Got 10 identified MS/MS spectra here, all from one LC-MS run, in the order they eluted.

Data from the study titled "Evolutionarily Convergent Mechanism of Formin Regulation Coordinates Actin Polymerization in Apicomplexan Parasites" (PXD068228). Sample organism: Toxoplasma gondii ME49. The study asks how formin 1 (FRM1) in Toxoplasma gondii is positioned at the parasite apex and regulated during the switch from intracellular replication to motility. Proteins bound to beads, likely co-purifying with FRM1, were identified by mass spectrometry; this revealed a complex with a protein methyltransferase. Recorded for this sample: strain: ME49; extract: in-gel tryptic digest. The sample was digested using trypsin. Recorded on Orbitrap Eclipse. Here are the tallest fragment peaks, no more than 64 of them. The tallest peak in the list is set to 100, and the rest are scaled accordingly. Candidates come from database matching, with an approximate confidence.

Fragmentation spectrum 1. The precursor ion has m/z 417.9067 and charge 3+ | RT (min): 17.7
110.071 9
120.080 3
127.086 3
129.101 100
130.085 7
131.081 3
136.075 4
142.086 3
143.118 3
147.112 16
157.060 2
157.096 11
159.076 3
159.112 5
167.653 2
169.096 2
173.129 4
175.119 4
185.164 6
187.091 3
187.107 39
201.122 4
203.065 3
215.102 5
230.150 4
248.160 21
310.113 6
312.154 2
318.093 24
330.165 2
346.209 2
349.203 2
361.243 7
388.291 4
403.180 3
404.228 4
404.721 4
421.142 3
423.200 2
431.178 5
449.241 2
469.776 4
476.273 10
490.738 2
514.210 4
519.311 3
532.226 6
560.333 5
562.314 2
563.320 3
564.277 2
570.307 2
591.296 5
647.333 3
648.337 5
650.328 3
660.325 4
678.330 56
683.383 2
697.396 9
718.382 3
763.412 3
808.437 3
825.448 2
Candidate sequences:
1. DVVLQHGDLKK: 99%
Modifications: none
Molecular formula: C55H94N16O17
Intensity explained: 46%
Protein's organism: Toxoplasma gondii
Fragment annotation: imm(H) (110.07) | y1-H2O (129.10) | y1-NH3 (130.09) | y1 (147.11) | a2 (187.11) | b2 (215.10) | int. HGD (310.11) | y6²⁺ (349.20) | y3 (388.29) | y7-H2O²⁺ (404.23) | y7-NH3²⁺ (404.72) | int. HGDL (423.20) | y8²⁺ (469.78) | y9²⁺ (519.31) | y5 (560.33) | y6 (697.40) | y7-NH3 (808.44) | y7 (825.45)
Probable second peptide in the scan: GVSDDLTK, charge 2, m/z 417.71; its peaks: b2 (157.10) | y2 (248.16) | y3 (361.24) | y4 (476.27) | y5 (591.30) | y6 (678.33)

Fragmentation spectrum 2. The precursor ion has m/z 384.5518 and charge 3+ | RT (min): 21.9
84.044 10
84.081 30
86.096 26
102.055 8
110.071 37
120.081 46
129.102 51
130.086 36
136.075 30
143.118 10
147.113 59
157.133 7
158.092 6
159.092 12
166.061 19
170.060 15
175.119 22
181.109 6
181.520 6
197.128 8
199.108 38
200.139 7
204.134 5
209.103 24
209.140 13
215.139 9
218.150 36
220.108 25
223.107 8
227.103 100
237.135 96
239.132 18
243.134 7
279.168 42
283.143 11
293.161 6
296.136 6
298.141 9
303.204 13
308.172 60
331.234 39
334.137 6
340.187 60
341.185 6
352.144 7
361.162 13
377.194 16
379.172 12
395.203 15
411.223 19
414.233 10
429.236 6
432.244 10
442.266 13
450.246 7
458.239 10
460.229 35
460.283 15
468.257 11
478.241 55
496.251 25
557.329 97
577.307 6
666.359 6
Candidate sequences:
1. VHASTVPELAK: 99%
Modifications: none
Molecular formula: C51H86N14O16
Intensity explained: 73%
Protein's organism: Toxoplasma gondii
Fragment annotation: imm(E-H2O) (84.04) | imm(K-NH3) (84.08) | imm(L/I) (86.10) | imm(E) (102.06) | imm(H) (110.07) | y1-H2O (129.10) | y1-NH3 (130.09) | y1 (147.11) | int. HA-CO (181.11) | int. VP (197.13) | int. PE-CO (199.11) | y2-H2O (200.14) | int. HA (209.10) | a2 (209.14) | int. EL-CO (215.14) | y2 (218.15) | int. PE (227.10) | b2 (237.14) | int. EL (243.13) | y5²⁺ (279.17) | int. HAS (296.14) | b3 (308.17) | y3 (331.23) | int. PEL (340.19) | b4-H2O (377.19) | b4 (395.20) | int. PELA (411.22) | y8-NH3²⁺ (414.23) | y4-H2O (442.27) | a5 (468.26) | b5-H2O (478.24) | b5 (496.25) | y5 (557.33) | b6-H2O (577.31)

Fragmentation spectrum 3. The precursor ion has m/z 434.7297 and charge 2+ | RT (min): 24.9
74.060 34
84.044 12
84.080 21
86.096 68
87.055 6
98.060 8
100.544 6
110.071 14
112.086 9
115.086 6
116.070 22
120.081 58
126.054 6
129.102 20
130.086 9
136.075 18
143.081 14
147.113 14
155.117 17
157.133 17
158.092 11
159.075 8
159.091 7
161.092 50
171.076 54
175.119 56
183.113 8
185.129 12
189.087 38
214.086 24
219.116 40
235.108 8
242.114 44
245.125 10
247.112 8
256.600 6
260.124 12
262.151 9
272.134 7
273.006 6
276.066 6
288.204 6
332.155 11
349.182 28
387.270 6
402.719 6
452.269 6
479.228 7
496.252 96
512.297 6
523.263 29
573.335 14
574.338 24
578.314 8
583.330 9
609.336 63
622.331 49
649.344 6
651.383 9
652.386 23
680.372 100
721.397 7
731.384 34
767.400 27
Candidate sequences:
1. TSALFSSR: 99%
Modifications: none
Molecular formula: C37H61N11O13
Intensity explained: 60%
Protein's organism: Toxoplasma gondii
Fragment annotation: a1 (74.06) | imm(L/I) (86.10) | imm(R-NH3) (112.09) | imm(F) (120.08) | int. AL-CO (157.13) | y1-NH3 (158.09) | int. SA (159.08) | a2 (161.09) | b2-H2O (171.08) | y1 (175.12) | int. AL (185.13) | b2 (189.09) | int. FS (235.11) | b3-H2O (242.11) | y2-NH3 (245.13) | b3 (260.12) | y2 (262.15) | y3-NH3 (332.16) | y3 (349.18) | y4-NH3 (479.23) | y4 (496.25) | y5 (609.34) | y6 (680.37) | y7 (767.40)

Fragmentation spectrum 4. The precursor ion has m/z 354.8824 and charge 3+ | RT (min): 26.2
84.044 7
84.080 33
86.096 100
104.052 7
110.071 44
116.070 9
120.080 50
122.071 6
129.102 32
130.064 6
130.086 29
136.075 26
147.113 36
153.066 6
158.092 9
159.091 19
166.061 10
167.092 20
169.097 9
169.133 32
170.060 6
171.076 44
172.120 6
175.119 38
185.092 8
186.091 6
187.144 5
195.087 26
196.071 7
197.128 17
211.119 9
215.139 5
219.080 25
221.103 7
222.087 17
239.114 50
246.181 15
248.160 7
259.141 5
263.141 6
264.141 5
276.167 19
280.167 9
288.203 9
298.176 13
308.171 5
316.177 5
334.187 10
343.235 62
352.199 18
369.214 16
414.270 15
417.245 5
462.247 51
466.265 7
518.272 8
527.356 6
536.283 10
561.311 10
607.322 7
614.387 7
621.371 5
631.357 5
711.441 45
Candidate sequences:
1. LTHPSLAPVK: 99%
Modifications: none
Molecular formula: C49H83N13O13
Intensity explained: 48%
Protein's organism: Toxoplasma gondii
Fragment annotation: imm(K-NH3) (84.08) | imm(L/I) (86.10) | imm(H) (110.07) | y1-H2O (129.10) | y1-NH3 (130.09) | y1 (147.11) | y3²⁺ (172.12) | a2 (187.14) | b2-H2O (197.13) | b2 (215.14) | y2 (246.18) | int. PSL-H2O (280.17) | int. PSL (298.18) | b3-H2O (334.19) | y3 (343.24) | b3 (352.20) | int. PSLA (369.21) | y4 (414.27) | int. PSLAP (466.27) | b5-H2O (518.27) | y5 (527.36) | b5 (536.28) | y6 (614.39) | b6-H2O (631.36) | y7 (711.44)

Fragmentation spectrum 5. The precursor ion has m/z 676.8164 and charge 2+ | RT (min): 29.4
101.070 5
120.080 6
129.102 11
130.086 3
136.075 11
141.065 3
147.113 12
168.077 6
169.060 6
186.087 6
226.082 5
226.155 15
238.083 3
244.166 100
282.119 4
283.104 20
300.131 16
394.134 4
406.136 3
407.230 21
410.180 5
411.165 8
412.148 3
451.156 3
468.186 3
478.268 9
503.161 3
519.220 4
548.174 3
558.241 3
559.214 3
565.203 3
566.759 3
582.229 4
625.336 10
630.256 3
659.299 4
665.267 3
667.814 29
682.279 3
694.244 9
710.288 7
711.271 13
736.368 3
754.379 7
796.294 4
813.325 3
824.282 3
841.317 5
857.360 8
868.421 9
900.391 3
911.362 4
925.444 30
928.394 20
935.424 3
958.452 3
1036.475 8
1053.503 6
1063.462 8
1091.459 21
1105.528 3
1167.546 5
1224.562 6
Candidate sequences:
1. QGNQGNEFAYPK: 99%
Modifications: none
Molecular formula: C59H85N17O20
Intensity explained: 82%
Protein's organism: Toxoplasma gondii
Fragment annotation: a1 (101.07) | imm(F) (120.08) | y1-H2O (129.10) | y1-NH3 (130.09) | imm(Y) (136.08) | y1 (147.11) | b2-H2O (168.08) | b2-NH3 (169.06) | b2 (186.09) | y2-H2O (226.16) | y2 (244.17) | b3-H2O (282.12) | b3-NH3 (283.10) | b3 (300.13) | y3 (407.23) | b4-H2O (410.18) | b4-NH3 (411.17) | b5-NH3 (468.19) | y4 (478.27) | b6-NH3 (582.23) | y5 (625.34) | p-H2O²⁺ (667.81) | b7-H2O (710.29) | b7-NH3 (711.27) | y6-H2O (736.37) | y6 (754.38) | b8-H2O (857.36) | y7 (868.42) | y8 (925.44) | b9-H2O (928.39) | y9-NH3 (1036.48) | y9 (1053.50) | b10-H2O (1091.46) | y10 (1167.55) | y11 (1224.56)

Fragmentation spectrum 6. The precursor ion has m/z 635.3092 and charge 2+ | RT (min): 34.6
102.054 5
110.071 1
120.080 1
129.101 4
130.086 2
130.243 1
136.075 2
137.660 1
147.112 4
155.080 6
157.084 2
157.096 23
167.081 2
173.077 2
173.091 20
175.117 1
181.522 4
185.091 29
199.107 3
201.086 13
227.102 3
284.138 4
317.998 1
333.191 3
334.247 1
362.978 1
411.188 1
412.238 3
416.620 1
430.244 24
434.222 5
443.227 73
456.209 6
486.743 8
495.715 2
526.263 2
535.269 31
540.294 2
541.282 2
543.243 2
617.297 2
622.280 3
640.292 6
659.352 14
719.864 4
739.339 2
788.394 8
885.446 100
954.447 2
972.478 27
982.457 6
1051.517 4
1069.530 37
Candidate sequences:
1. AEPSPETQPWK: 99%
Modifications: none
Molecular formula: C57H84N14O19
Intensity explained: 90%
Protein's organism: Toxoplasma gondii
Fragment annotation: imm(E) (102.05) | y1-H2O (129.10) | y1-NH3 (130.09) | y1 (147.11) | int. PS-CO (157.10) | int. PS-H2O (167.08) | a2 (173.09) | int. PS (185.09) | int. EP-CO (199.11) | b2 (201.09) | int. EP (227.10) | int. PW (284.14) | y2 (333.19) | int. EPSP (411.19) | y3 (430.24) | y7-H2O²⁺ (434.22) | y7²⁺ (443.23) | int. PETQ (456.21) | y8²⁺ (486.74) | y9-H2O²⁺ (526.26) | y9²⁺ (535.27) | y4-H2O (540.29) | y4-NH3 (541.28) | int. PSPETQ (640.29) | y5 (659.35) | int. PETQPW (739.34) | y6 (788.39) | y7 (885.45) | y8 (972.48) | y9-H2O (1051.52) | y9 (1069.53)

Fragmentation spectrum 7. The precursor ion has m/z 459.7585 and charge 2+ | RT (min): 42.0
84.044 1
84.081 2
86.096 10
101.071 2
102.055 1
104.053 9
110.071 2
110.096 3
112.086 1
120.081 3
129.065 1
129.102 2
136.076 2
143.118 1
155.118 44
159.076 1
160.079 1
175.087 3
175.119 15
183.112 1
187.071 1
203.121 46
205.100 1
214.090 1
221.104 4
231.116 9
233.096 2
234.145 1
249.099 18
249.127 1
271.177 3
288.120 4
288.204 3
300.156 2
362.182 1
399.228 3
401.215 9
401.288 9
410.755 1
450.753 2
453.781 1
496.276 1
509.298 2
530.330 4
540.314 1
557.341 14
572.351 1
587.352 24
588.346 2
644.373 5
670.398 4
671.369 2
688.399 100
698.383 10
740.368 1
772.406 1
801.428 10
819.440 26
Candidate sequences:
1. VMTGELLR: 99%
Modifications: none
Molecular formula: C39H71N11O12S
Intensity explained: 68%
Protein's organism: Toxoplasma gondii
Fragment annotation: imm(E-H2O) (84.04) | imm(L/I) (86.10) | imm(E) (102.06) | imm(M) (104.05) | imm(R-NH3) (112.09) | int. TG (159.08) | y1 (175.12) | int. GE (187.07) | a2 (203.12) | int. MT-CO (205.10) | b2 (231.12) | int. MT (233.10) | y2-NH3 (271.18) | int. TGE (288.12) | y2 (288.20) | int. GEL (300.16) | y7-H2O²⁺ (401.22) | y3 (401.29) | p-H2O²⁺ (450.75) | y4 (530.33) | y5 (587.35) | y6-NH3 (671.37) | y6 (688.40) | y7-H2O (801.43) | y7 (819.44)

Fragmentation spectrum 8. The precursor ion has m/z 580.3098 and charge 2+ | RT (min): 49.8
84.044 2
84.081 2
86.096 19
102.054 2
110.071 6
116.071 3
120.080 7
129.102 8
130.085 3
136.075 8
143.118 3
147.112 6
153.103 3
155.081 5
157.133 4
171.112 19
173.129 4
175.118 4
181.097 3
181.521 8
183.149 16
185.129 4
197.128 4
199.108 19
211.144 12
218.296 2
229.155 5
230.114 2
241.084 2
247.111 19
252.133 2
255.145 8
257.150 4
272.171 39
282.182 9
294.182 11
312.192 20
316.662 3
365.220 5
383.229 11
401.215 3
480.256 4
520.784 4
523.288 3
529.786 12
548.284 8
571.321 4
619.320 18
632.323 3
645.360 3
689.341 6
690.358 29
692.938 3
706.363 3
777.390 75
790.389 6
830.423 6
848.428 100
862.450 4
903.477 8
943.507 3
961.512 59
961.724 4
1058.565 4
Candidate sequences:
1. TPLASAAFEPR: 99%
Modifications: none
Molecular formula: C52H82N14O16
Intensity explained: 78%
Protein's organism: Toxoplasma gondii
Fragment annotation: imm(E-H2O) (84.04) | imm(L/I) (86.10) | imm(E) (102.05) | imm(F) (120.08) | int. LA-CO (157.13) | a2 (171.11) | y1 (175.12) | b2-H2O (181.10) | int. PL-CO (183.15) | int. LA (185.13) | b2 (199.11) | int. PL (211.14) | int. ASA (230.11) | y2-NH3 (255.15) | y2 (272.17) | int. PLA (282.18) | b3-H2O (294.18) | b3 (312.19) | b4-H2O (365.22) | b4 (383.23) | y3 (401.22) | y10-H2O²⁺ (520.78) | b6-H2O (523.29) | y10²⁺ (529.79) | y4 (548.28) | y5 (619.32) | y6 (690.36) | y7 (777.39) | y8-H2O (830.42) | y8 (848.43) | y9-H2O (943.51) | y9 (961.51) | y10 (1058.57)

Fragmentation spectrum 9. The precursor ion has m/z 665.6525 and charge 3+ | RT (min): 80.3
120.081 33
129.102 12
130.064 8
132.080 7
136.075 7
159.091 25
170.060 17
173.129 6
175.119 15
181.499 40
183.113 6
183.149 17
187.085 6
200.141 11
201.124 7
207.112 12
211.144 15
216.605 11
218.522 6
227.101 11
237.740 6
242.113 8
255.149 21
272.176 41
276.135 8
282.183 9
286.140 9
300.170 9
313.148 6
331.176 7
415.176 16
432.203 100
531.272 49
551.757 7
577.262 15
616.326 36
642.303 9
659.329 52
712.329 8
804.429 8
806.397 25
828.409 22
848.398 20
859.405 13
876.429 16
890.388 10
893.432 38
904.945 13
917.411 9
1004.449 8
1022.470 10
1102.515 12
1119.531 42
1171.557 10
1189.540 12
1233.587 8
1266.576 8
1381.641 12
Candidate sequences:
1. WLGEKDFPESFQVPC[Carbamidomethyl]R: 99%
Modifications: carbamidomethylation on C15
Molecular formula: C91H131N23O26S
Intensity explained: 64%
Protein's organism: Toxoplasma gondii
Fragment annotation: imm(F) (120.08) | imm(W) (159.09) | y1 (175.12) | y3²⁺ (216.61) | int. PE (227.10) | a2 (272.18) | int. FQ (276.14) | b2 (300.17) | y3-NH3 (415.18) | y3 (432.20) | y4 (531.27) | b9²⁺ (551.76) | y5-NH3 (642.30) | y5 (659.33) | b6-NH3 (712.33) | y6 (806.40) | y14²⁺ (848.40) | b7-NH3 (859.41) | b7 (876.43) | y7 (893.43) | y15²⁺ (904.95) | y8-H2O (1004.45) | y8 (1022.47) | b9 (1102.52) | y9 (1119.53) | b10-H2O (1171.56) | b10 (1189.54) | y10 (1266.58) | y11 (1381.64)

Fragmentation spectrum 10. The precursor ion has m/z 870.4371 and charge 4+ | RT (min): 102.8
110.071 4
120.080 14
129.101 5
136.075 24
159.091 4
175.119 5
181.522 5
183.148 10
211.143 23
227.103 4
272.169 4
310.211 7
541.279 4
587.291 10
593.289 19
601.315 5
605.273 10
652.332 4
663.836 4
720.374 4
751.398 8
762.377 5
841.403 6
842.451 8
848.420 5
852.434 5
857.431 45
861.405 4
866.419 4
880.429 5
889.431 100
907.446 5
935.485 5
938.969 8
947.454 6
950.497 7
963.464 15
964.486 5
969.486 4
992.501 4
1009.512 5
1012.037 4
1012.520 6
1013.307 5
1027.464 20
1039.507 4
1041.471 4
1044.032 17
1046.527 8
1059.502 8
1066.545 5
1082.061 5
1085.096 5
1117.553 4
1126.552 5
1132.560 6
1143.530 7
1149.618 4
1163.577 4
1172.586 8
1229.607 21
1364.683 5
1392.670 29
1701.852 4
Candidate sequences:
1. YPHIGWASFLGYPLVPPEVQTVPSHTPEGM[Oxidation]R: 90%
Modifications: oxidation on M30
Molecular formula: C162H236N40O44S
Intensity explained: 67%
Protein's organism: Toxoplasma gondii
Fragment annotation: imm(H) (110.07) | imm(F) (120.08) | imm(Y) (136.08) | imm(W) (159.09) | y1 (175.12) | int. PL-CO (183.15) | int. PL (211.14) | int. PE (227.10) | int. PLV (310.21) | y16³⁺ (593.29) | y5 (605.27) | int. PPEVQT (652.33) | y16-CH4SO²⁺ (857.43) | y16-H2O²⁺ (880.43) | y16²⁺ (889.43) | y17²⁺ (938.97) | y9-CH4SO (963.46) | y19-CH4SO²⁺ (1012.04) | y9 (1027.46) | y19²⁺ (1044.03) | b9 (1059.50) | y11-CH4SO (1163.58) | b10 (1172.59) | b11 (1229.61) | a12 (1364.68) | b12 (1392.67)